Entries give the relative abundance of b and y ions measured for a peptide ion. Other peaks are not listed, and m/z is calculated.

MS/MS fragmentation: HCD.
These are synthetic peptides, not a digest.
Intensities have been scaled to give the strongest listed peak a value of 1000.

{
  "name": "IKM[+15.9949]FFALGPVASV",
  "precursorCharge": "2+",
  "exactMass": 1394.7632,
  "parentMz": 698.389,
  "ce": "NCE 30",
  "peak_list": {"205.118": [1000, "y_2"], "924.501": [710, "b_8"], "867.480": [500, "b_7"], "529.298": [390, "y_6"], "754.396": [330, "b_6"], "511.281": [300, "b_9^2"], "1120.622": [290, "b_10"], "276.155": [260, "y_3"], "472.277": [240, "y_5"], "118.086": [230, "y_1"], "683.359": [190, "b_5"], "1191.659": [190, "b_11"], "462.754": [130, "b_8^2"], "560.815": [130, "b_10^2"], "242.186": [120, "b_2"], "1007.556": [110, "y_10"], "536.290": [100, "b_4"], "642.382": [90, "y_7"], "713.419": [90, "y_8"], "389.222": [50, "b_3"], "596.333": [50, "b_11^2"], "639.849": [40, "b_12^2"], "1278.692": [40, "b_12"]}
}

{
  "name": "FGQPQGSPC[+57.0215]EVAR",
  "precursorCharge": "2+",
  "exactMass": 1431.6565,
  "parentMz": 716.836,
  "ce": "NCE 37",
  "peak_list": {"1100.515": [1000, "y_10"], "875.404": [840, "y_8"], "731.350": [630, "y_6"], "1003.463": [270, "y_9"], "550.761": [180, "y_10^2"], "818.383": [170, "y_7"], "205.097": [140, "b_2"], "175.119": [130, "y_1"], "333.156": [110, "b_3"], "345.224": [100, "y_3"], "366.179": [100, "y_6^2"], "246.156": [80, "y_2"], "474.267": [50, "y_4"], "634.298": [50, "y_5"], "409.695": [10, "y_7^2"], "430.208": [10, "b_4"]}
}

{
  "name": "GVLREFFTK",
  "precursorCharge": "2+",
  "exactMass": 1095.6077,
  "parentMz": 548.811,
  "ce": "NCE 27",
  "peak_list": {"849.462": [1000, "b_7"], "950.509": [880, "b_8"], "147.113": [630, "y_1"], "248.160": [620, "y_2"], "702.393": [360, "b_6"], "555.325": [170, "b_5"], "470.766": [140, "y_7^2"], "395.229": [130, "y_3"], "542.297": [130, "y_4"], "940.525": [120, "y_7"], "475.758": [90, "b_8^2"], "426.282": [70, "b_4"], "827.441": [70, "y_6"], "157.097": [60, "b_2"], "671.340": [60, "y_5"], "425.235": [50, "b_7^2"], "520.300": [20, "y_8^2"]}
}

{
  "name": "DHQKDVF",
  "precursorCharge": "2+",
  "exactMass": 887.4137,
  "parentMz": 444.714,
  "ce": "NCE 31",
  "peak_list": {"253.093": [1000, "b_2"], "166.086": [820, "y_1"], "624.274": [500, "b_5"], "312.640": [440, "b_5^2"], "381.152": [340, "b_3"], "362.175": [250, "b_6^2"], "509.247": [190, "b_4"], "723.342": [170, "b_6"], "636.335": [90, "y_5"], "265.155": [70, "y_2"], "508.277": [70, "y_4"], "255.127": [60, "b_4^2"]}
}

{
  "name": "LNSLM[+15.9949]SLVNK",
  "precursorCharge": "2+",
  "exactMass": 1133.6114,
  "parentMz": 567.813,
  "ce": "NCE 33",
  "peak_list": {"907.492": [1000, "y_8"], "707.376": [890, "y_6"], "228.134": [880, "b_2"], "261.156": [830, "y_2"], "560.340": [580, "y_5"], "315.166": [420, "b_3"], "360.224": [410, "y_3"], "820.460": [360, "y_7"], "1021.535": [340, "y_9"], "147.113": [270, "y_1"], "473.308": [150, "y_4"], "511.271": [80, "y_9^2"], "410.733": [70, "y_7^2"], "454.250": [60, "y_8^2"], "662.318": [50, "b_6"], "354.191": [40, "y_6^2"], "428.250": [30, "b_4"], "874.470": [30, "b_8"]}
}

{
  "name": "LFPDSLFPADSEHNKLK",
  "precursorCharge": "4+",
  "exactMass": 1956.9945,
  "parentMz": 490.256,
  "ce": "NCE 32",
  "peak_list": {"569.796": [1000, "y_10^2"], "380.200": [260, "y_10^3"], "521.270": [220, "y_9^2"], "673.356": [180, "b_6"], "147.113": [170, "y_1"], "643.330": [150, "y_11^2"], "560.271": [120, "b_5"], "970.495": [110, "y_8"], "485.751": [90, "y_8^2"], "1041.532": [90, "y_9"], "261.160": [80, "b_2"], "260.197": [70, "y_2"], "428.238": [70, "y_7^2"], "639.394": [70, "y_5"], "855.468": [70, "y_7"], "1138.585": [70, "y_10"], "502.335": [60, "y_4"], "566.621": [40, "y_15^3"], "320.200": [30, "y_5^2"], "768.436": [30, "y_6"], "388.292": [20, "y_3"], "429.223": [20, "y_11^3"], "473.239": [20, "b_4"], "800.902": [20, "y_14^2"], "743.388": [10, "y_13^2"]}
}

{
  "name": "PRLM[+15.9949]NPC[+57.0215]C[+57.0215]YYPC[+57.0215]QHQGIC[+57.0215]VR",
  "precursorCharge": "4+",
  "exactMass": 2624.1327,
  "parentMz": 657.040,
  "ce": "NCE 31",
  "peak_list": {"627.795": [1000, "y_10^2"], "709.327": [300, "y_11^2"], "604.324": [240, "y_5"], "869.441": [180, "y_7"], "870.874": [180, "y_13^2"], "1254.583": [160, "y_10"], "732.382": [140, "y_6"], "363.192": [130, "b_6^2"], "790.858": [120, "y_12^2"], "314.665": [110, "b_5^2"], "514.281": [110, "b_4"], "175.119": [100, "y_1"], "434.218": [80, "y_3"], "435.224": [80, "y_7^2"], "523.222": [80, "b_8^2"], "579.269": [70, "y_9^2"], "997.500": [70, "y_8"], "666.613": [60, "y_15^3"], "1157.530": [60, "y_9"], "418.866": [30, "y_10^3"], "499.253": [30, "y_8^2"], "604.754": [30, "b_9^2"], "885.407": [30, "b_7"], "1208.501": [30, "b_9"], "254.161": [20, "b_2"], "443.207": [20, "b_7^2"], "547.302": [20, "y_4"], "950.889": [20, "y_14^2"]}
}

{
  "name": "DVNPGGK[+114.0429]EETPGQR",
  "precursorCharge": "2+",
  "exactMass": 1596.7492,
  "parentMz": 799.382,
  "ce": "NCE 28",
  "peak_list": {"635.313": [1000, "y_11^2"], "692.334": [220, "y_12^2"], "457.252": [170, "y_4"], "1269.618": [150, "y_11"], "816.385": [80, "y_7"], "215.103": [60, "b_2"], "558.299": [60, "y_5"], "329.146": [50, "b_3"], "687.342": [40, "y_6"], "1115.544": [40, "y_9"], "1172.565": [40, "y_10"], "586.786": [30, "y_10^2"], "1058.522": [30, "y_8"], "175.119": [20, "y_1"], "712.326": [20, "b_13^2"], "782.379": [20, "b_7"], "1141.512": [20, "b_10"], "741.868": [10, "y_13^2"], "1383.661": [10, "y_12"]}
}

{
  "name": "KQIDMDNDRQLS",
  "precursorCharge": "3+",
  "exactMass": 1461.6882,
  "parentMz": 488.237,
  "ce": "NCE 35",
  "peak_list": {"106.050": [1000, "y_1"], "622.788": [824, "b_10^2"], "485.272": [811, "b_4"], "558.759": [527, "b_9^2"], "732.363": [311, "y_6"], "370.245": [284, "b_3"], "618.321": [230, "y_5"], "616.312": [203, "b_5"], "503.294": [176, "y_4"], "731.339": [162, "b_6"], "960.409": [135, "b_8"], "219.134": [122, "y_2"], "257.161": [108, "b_2"], "243.140": [54, "b_4^2"], "679.330": [54, "b_11^2"], "845.382": [54, "b_7"]}
}

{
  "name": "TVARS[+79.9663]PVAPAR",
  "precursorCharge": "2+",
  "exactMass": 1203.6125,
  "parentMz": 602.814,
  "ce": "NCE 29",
  "peak_list": {"610.367": [1000, "y_6"], "595.260": [380, "b_5"], "343.209": [360, "y_3"], "414.246": [300, "y_4"], "862.418": [290, "b_8"], "791.381": [220, "b_7"], "175.119": [200, "y_1"], "428.262": [110, "b_4"], "502.755": [110, "y_9^2"], "1030.508": [80, "b_10"], "201.123": [60, "b_2"], "777.365": [50, "y_7"], "467.237": [30, "y_8^2"]}
}

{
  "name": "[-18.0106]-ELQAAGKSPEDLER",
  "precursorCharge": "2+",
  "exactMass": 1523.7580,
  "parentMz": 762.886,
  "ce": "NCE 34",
  "peak_list": {"353.182": [1000, "b_3"], "845.400": [530, "y_7"], "1030.516": [480, "y_9"], "424.219": [450, "b_4"], "758.368": [410, "y_6"], "1101.553": [250, "y_10"], "417.246": [220, "y_3"], "175.119": [170, "y_1"], "1172.591": [160, "y_11"], "973.495": [120, "y_8"], "225.123": [80, "b_2"], "495.256": [80, "b_5"], "767.405": [80, "b_8"], "532.273": [70, "y_4"], "551.280": [40, "y_10^2"], "586.799": [40, "y_11^2"], "515.762": [30, "y_9^2"], "552.278": [20, "b_6"], "650.828": [20, "y_12^2"], "661.315": [20, "y_5"], "1108.527": [20, "b_11"], "304.162": [10, "y_2"], "487.251": [10, "y_8^2"]}
}

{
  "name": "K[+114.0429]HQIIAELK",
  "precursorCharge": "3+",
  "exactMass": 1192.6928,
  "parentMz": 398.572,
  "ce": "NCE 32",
  "peak_list": {"460.277": [1000, "y_4"], "260.197": [800, "y_2"], "573.361": [490, "y_5"], "147.113": [470, "y_1"], "476.285": [260, "y_8^2"], "686.445": [180, "y_6"], "814.503": [160, "y_7"], "389.239": [140, "y_3"], "380.204": [80, "b_2"], "621.347": [80, "b_4"], "508.263": [70, "b_3"], "951.562": [60, "y_8"], "287.184": [40, "y_5^2"], "254.635": [30, "b_3^2"], "230.642": [20, "y_4^2"], "311.177": [10, "b_4^2"], "734.431": [10, "b_5"]}
}

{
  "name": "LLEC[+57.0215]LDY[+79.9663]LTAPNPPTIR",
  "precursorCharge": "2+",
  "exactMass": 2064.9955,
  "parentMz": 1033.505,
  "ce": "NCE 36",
  "peak_list": {"794.452": [1000, "y_7"], "583.356": [630, "y_5"], "966.537": [430, "y_9"], "865.489": [370, "y_8"], "1079.621": [240, "y_10"], "227.175": [190, "b_2"], "175.119": [120, "y_1"], "1437.677": [110, "y_12"], "1322.650": [100, "y_11"], "356.218": [70, "b_3"], "486.303": [70, "y_4"], "516.249": [60, "b_4"], "697.399": [60, "y_6"], "1550.761": [50, "y_13"], "288.203": [30, "y_2"], "987.389": [30, "b_7"], "744.360": [20, "b_6"]}
}

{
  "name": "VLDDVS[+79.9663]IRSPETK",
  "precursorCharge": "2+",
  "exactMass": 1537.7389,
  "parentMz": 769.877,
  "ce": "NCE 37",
  "peak_list": {"248.160": [1000, "y_2"], "147.113": [580, "y_1"], "213.160": [520, "b_2"], "717.389": [320, "y_6"], "830.473": [290, "y_7"], "328.187": [200, "b_3"], "443.214": [190, "b_4"], "474.256": [190, "y_4"], "561.288": [110, "y_5"]}
}